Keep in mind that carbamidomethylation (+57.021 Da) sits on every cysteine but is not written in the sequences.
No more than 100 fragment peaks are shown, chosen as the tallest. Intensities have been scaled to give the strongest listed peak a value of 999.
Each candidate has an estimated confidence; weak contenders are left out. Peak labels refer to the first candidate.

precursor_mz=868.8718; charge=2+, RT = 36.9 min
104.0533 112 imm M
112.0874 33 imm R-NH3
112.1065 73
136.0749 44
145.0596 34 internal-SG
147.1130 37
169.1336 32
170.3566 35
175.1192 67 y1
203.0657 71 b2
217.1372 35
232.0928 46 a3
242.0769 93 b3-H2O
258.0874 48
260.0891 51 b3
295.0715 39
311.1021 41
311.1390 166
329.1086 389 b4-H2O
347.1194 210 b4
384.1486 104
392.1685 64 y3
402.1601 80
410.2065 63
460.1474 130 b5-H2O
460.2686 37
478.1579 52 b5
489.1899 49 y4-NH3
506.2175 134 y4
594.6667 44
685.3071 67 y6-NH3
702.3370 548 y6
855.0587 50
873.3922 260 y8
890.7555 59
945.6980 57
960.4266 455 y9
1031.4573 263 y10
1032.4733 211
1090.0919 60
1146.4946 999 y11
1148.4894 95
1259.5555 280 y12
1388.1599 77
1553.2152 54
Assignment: DSGSMIDASGNPVNGCR
Match confidence: 99%
Chemical formula: C66H109N23O28S2
Monoisotopic mass: 1735.7254 Da
Precursor mass error: +2.1 ppm
Matched intensity: 74%
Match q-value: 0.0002
Protein match: Lipoprotein (TPE_0850, S6A389)
Residues: 238-254
Order not shown by the fragments: D1-S2, G10-N11, P12-V13, G15-C16

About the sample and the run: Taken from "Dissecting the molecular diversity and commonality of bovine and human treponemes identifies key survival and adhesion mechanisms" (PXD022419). Conditions of this sample: organism: Treponema pedis; material: cell pellet. Proteins were subjected to digestion with trypsin. Spectra from Q Exactive.